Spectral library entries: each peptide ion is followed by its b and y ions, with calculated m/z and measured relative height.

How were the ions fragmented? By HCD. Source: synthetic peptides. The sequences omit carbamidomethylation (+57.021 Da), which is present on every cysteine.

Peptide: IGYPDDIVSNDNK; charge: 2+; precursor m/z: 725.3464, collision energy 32
mz: 1116.517, int: 9999 y10+
mz: 558.762, int: 8183 y10++
mz: 577.258, int: 7953 y5+
mz: 676.326, int: 5908 y6+
mz: 1019.464, int: 3635 y9+
mz: 904.437, int: 3181 y8+
mz: 261.156, int: 2954 y2+
mz: 640.294, int: 2273 y11++
mz: 171.113, int: 2046 b2+
mz: 789.410, int: 2046 y7+
mz: 490.226, int: 1590 y4+
mz: 147.113, int: 1363 y1+
mz: 1336.602, int: 1363 y12+
mz: 334.176, int: 1136 b3+
mz: 376.183, int: 909 y3+
mz: 661.283, int: 454 b6+
mz: 1279.580, int: 454 y11+

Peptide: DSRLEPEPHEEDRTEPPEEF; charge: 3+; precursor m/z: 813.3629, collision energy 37
mz: 827.389, int: 9999 b7+
mz: 601.294, int: 5000 b5+
mz: 910.906, int: 4499 b15++
mz: 166.086, int: 4399 y1+
mz: 618.277, int: 4199 y5+
mz: 1072.480, int: 1500 b18++
mz: 521.224, int: 1200 y4+
mz: 359.167, int: 1100 b3+
mz: 531.254, int: 1000 b9++
mz: 349.677, int: 900 b6++
mz: 924.442, int: 900 b8+
mz: 959.432, int: 900 b16++
mz: 595.775, int: 800 b10++
mz: 795.861, int: 600 b13++
mz: 1137.001, int: 600 b19++
mz: 1377.580, int: 600 y11+
mz: 301.151, int: 400 b5++
mz: 472.251, int: 400 b4+
mz: 660.297, int: 400 b11++
mz: 1248.538, int: 400 y10+
mz: 295.129, int: 300 y2+
mz: 414.198, int: 300 b7++
mz: 717.810, int: 300 b12++
mz: 846.385, int: 300 b14++
mz: 1004.468, int: 300 y8+
mz: 203.066, int: 200 b2+
mz: 806.350, int: 200 y13++
mz: 1119.495, int: 200 y9+
mz: 1319.586, int: 200 b11+
mz: 1434.613, int: 200 b12+

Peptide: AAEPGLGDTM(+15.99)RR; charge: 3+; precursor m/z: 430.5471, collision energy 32
mz: 509.759, int: 9999 y9++
mz: 478.255, int: 6450 y3+
mz: 143.081, int: 5000 b2+
mz: 461.232, int: 4516 y8++
mz: 376.179, int: 2097 y6++
mz: 175.119, int: 1451 y1+
mz: 290.155, int: 1451 y4++
mz: 574.280, int: 968 y10++
mz: 432.721, int: 645 y7++
mz: 609.798, int: 645 y11++
mz: 272.124, int: 484 b3+
mz: 579.303, int: 323 y4+

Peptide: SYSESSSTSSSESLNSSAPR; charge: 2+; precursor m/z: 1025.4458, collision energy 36
mz: 1221.571, int: 9999 y12+
mz: 1134.539, int: 6601 y11+
mz: 1047.506, int: 5097 y10+
mz: 831.432, int: 5000 y8+
mz: 1409.650, int: 5000 y14+
mz: 1322.618, int: 4399 y13+
mz: 272.172, int: 4199 y2+
mz: 251.103, int: 4099 b2+
mz: 1496.682, int: 3501 y15+
mz: 631.316, int: 3000 y6+
mz: 1583.714, int: 2700 y16+
mz: 960.474, int: 2600 y9+
mz: 517.273, int: 2400 y5+
mz: 338.135, int: 1800 b3+
mz: 343.209, int: 1800 y3+
mz: 430.241, int: 1700 y4+
mz: 744.400, int: 1300 y7+
mz: 175.119, int: 700 y1+
mz: 467.177, int: 500 b4+

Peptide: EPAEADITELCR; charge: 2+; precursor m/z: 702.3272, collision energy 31
mz: 678.324, int: 9999 y5+
mz: 906.435, int: 9999 y7+
mz: 977.472, int: 9501 y8+
mz: 791.408, int: 5698 y6+
mz: 1177.552, int: 3000 y10+
mz: 448.234, int: 2700 y3+
mz: 1106.515, int: 2600 y9+
mz: 577.276, int: 2500 y4+
mz: 335.150, int: 1899 y2+
mz: 637.806, int: 1300 y11++
mz: 175.119, int: 1100 y1+
mz: 298.140, int: 700 b3+
mz: 227.103, int: 400 b2+
mz: 427.182, int: 300 b4+
mz: 498.219, int: 200 b5+
mz: 613.246, int: 200 b6+